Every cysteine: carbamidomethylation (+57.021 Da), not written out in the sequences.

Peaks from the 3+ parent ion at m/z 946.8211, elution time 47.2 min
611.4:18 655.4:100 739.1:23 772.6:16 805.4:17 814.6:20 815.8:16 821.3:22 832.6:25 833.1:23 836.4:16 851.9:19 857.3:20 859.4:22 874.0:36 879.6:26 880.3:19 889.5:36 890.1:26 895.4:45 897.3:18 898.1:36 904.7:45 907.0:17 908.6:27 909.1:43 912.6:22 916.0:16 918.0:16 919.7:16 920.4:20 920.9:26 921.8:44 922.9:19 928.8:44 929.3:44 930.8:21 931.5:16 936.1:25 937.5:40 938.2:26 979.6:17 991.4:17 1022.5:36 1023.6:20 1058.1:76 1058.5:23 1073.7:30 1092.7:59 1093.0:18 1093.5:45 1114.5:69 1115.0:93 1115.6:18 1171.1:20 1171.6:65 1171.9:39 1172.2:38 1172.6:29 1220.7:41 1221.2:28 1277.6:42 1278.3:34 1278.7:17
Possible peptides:
  VGKNVIIANSEGIQEADRSSDGFYIR - 90%
Mods: none
Chemical formula: C122H196N36O42
Monoisotopic mass: 2837.4308 Da
Precursor mass error: +3.8 ppm
Observed mass: 2837.441 Da
Fragment annotation:
m/z 611.4: b6
m/z 655.4: y5
m/z 772.6: y13²⁺
m/z 857.3: y7 or y15²⁺
m/z 921.8: y16²⁺
m/z 979.6: b10-NH3
m/z 991.4: b19²⁺
m/z 1022.5: y18²⁺
m/z 1058.1: y19²⁺
m/z 1092.7: b21²⁺
m/z 1115.0: y20²⁺
m/z 1171.6: y21²⁺
m/z 1220.7: y22²⁺
m/z 1277.6: y23²⁺

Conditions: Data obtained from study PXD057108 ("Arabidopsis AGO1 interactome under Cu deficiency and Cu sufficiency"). Derived from Arabidopsis thaliana. Sample details: strain: Col-0; material: seedlings; time: 12 days growth; extract: Strep-Tactin affinity purification of TST-AGO1 complexes. Protease for the digest: trypsin. Precursors were fragmented using CID; instrument: Orbitrap Fusion. Fragment masses are of low resolution, good to about 0.5 m/z.